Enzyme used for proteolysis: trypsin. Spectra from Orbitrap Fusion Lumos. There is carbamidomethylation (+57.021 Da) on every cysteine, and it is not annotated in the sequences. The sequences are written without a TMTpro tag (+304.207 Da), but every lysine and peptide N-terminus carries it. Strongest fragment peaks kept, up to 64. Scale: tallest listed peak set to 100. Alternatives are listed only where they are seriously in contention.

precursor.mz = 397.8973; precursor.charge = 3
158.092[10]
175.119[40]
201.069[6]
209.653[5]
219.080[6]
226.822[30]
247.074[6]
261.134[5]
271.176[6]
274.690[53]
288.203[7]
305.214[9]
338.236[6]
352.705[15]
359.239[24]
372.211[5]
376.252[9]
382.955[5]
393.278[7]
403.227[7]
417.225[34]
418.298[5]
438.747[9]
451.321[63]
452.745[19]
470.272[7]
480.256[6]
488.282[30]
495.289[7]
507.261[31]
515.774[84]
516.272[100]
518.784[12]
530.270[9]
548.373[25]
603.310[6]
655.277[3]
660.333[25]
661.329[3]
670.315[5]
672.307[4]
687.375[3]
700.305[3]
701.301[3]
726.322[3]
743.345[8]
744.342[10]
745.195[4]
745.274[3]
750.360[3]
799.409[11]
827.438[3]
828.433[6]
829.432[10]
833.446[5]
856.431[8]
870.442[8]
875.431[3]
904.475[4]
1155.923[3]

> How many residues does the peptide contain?
8 residues long.

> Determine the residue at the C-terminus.
The residue is arginine (R).

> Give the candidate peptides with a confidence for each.
ARGDEALR
Probability correct: 99%

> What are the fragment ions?
175.119 = y1 | 417.225 = b5^2 | 488.282 = y4 | 660.333 = y6 | 359.239 = y3 | 452.745 = b6^2 | 352.705 = b4^2 | 799.409 = y7-NH3 | 158.092 = y1-NH3 | 305.214 = intact tag | 376.252 = b1 | 288.203 = y2 | 470.272 = y4-H2O | 603.310 = y5 | 271.176 = y2-NH3 | 833.446 = b5 | 904.475 = b6 | 687.375 = b4-NH3

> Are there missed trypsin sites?
missed=1; after R2.

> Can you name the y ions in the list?
y1, y2, y3, y4, y5 and y6.

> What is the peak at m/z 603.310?
m/z 603.310 is y5: the last 5 residues (DEALR), charge 1+.